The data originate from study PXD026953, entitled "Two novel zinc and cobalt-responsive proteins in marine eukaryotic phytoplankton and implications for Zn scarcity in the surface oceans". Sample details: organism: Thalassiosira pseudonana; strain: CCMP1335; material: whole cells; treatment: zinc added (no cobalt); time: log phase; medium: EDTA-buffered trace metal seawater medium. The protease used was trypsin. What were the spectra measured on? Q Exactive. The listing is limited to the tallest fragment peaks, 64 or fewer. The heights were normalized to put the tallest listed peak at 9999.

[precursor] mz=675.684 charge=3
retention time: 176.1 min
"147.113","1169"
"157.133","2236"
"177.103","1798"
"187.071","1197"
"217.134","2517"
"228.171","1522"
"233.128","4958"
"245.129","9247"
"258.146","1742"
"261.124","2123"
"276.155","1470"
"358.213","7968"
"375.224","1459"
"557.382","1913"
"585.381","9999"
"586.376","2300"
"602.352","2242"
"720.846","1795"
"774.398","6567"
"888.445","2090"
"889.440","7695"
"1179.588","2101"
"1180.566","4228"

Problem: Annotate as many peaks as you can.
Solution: [(147.113, "y1 +K"), (276.155, "y2 +E"), (375.224, "y3 +V"), (602.352, "y5 +NL"), (774.398, "y7 +GD"), (889.440, "y8 +N(deam)"), (1180.566, "y11 +SGF"), (720.846, "y13 2+ +PY"), (228.171, "b2 +KV"), (585.381, "b5 +PFI"), (258.146, "y2-H2O"), (557.382, "a5"), (217.134, "PF-CO internal"), (233.128, "PY-CO internal"), (245.129, "PF internal"), (261.124, "PY internal"), (358.213, "PFI internal")]

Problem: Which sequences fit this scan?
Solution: KVPFIPYSGFN(deam)GDNLVEK (confidence 90%)

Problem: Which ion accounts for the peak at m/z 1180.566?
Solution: m/z 1180.566 is identified as y11, representing the last 11 residues (SGFNGDNLVEK), charge 1+.

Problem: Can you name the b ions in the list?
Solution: b2 and b5.

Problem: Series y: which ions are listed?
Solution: y1, y2, y3, y5, y7, y8, y11 and y13.

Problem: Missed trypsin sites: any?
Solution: 1 in total, after K1.